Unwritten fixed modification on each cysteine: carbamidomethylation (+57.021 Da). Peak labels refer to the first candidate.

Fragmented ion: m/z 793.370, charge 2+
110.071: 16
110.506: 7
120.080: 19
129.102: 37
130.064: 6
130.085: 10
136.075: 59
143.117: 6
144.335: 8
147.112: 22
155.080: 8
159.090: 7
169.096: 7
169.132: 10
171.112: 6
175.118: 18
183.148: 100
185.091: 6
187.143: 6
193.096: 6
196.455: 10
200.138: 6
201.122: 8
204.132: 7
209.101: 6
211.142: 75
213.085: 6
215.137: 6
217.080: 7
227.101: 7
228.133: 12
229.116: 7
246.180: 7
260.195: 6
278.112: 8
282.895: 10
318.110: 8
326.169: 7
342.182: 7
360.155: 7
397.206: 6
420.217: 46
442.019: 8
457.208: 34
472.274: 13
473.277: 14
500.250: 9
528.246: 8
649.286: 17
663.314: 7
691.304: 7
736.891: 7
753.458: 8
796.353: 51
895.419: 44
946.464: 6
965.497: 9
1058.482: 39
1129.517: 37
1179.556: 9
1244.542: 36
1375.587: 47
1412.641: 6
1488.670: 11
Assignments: 175.118 -> y1, 420.217 -> y4, 649.286 -> y6, 796.353 -> y7, 895.419 -> y8, 1058.482 -> y9, 1129.517 -> y10, 1244.542 -> y11, 1375.587 -> y12, 1488.670 -> y13, 211.142 -> b2, 342.182 -> b3, 457.208 -> b4, 528.246 -> b5, 691.304 -> b6, 183.148 -> a2, 500.250 -> a5, 663.314 -> a6, 318.110 -> int(MDA), 360.155 -> int(LMD), 120.080 -> F immonium, 136.075 -> Y immonium
Suggested sequence: PLMDAYVFNDGSTR
Estimated probability: 0.99
Other possibilities: none
Modifications: none | Chemical formula: C69H104N18O23S | Calculated monoisotopic mass: 1584.7242 Da | Share of listed intensity explained: 65% | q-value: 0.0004 | Source protein: Tumor susceptibility 101a (tsg101a, A0A671Y0A4) | Location: 38-51 | Observed mass: 1584.725 Da

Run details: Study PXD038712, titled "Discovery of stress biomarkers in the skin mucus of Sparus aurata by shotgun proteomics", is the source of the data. The sample was taken from Sparus aurata. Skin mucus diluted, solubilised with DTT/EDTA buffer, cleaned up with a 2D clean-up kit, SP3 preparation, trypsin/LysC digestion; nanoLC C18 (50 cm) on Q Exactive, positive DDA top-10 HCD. Sample conditions: material: skin mucus; treatment: repeated net-handling. The enzyme used for digestion was trypsin. The experiment used Q Exactive as its mass spectrometer.